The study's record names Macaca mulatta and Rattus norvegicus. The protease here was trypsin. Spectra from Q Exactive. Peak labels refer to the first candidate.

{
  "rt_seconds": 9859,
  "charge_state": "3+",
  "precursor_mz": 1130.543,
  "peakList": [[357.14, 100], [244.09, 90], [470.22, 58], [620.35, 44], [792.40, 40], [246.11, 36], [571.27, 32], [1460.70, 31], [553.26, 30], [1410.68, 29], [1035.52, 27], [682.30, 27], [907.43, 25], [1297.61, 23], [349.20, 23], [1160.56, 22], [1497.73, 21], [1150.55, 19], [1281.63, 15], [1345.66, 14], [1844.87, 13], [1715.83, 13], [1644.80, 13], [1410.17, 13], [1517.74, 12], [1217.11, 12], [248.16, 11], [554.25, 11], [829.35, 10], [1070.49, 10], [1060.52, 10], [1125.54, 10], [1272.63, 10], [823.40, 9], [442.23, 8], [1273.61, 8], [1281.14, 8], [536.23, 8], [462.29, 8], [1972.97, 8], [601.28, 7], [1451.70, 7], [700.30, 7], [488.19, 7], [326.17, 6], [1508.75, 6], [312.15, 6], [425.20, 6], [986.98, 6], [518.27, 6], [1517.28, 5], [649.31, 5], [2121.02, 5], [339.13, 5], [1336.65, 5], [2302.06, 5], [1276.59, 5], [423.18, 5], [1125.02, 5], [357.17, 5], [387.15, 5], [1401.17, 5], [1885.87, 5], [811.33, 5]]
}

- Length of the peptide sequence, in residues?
  The peptide has 30 residues.

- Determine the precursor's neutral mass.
  Subtract 1.00728 from the m/z and multiply the result by 3: 3388.607 Da.

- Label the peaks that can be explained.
  244.09 int DQ, 248.16 y2, 339.13 b3-H2O, 349.20 y3, 357.14 b3, 387.15 int EEQ, 442.23 a4, 462.29 y4, 470.22 b4, 488.19 int TEEQ, 553.26 b5-H2O, 571.27 b5, 620.35 y6, 649.31 y12 2+, 682.30 b6-H2O, 700.30 b6, 792.40 y8, 829.35 b7, 907.43 y9, 986.98 y18 2+, 1035.52 y10, 1060.52 y19 2+, 1070.49 b9, 1150.55 y11, 1160.56 y21 2+, 1217.11 y22 2+, 1297.61 y12, 1336.65 y24-H2O 2+, 1345.66 y24 2+, 1401.17 y25-H2O 2+, 1410.17 y25 2+, 1410.68 y25 2+ 13C, 1451.70 y26-H2O 2+, 1460.70 y26 2+, 1497.73 y14, 1644.80 y15, 1715.83 y16, 1844.87 y17, 1972.97 y18

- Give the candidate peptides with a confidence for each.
  [Acetyl]-ADQLTEEQIAEFKEAFSLFDKDGDGTITTK
Assignment confidence: 99%
Close rivals: none found

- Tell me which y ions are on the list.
  y2, y3, y4, y6, y8, y9, y10, y11, y12, y14, y15, y16, y17, y18, y19, y21, y22, y24, y25 and y26.

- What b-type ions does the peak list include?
  b3, b4, b5, b6, b7 and b9.